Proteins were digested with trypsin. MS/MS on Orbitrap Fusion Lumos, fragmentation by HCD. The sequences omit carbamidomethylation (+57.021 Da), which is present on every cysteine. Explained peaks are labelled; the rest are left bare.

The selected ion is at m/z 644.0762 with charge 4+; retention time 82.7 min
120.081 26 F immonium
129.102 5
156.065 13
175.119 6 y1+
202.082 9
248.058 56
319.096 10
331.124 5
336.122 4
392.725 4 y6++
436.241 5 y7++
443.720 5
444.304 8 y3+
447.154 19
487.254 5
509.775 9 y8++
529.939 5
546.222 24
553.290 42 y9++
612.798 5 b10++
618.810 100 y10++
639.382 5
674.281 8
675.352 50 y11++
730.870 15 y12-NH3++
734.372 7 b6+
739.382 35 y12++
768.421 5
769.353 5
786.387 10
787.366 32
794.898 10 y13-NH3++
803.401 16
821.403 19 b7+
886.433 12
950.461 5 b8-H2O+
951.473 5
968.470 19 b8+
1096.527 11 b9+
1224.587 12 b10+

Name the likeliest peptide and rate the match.
KTLFEDSFQQIMSFSPQDLRR 0.99

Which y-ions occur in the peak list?
y1, y3, y6, y7, y8, y9, y10, y11 and y12.

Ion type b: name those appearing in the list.
b6, b7, b8, b9 and b10.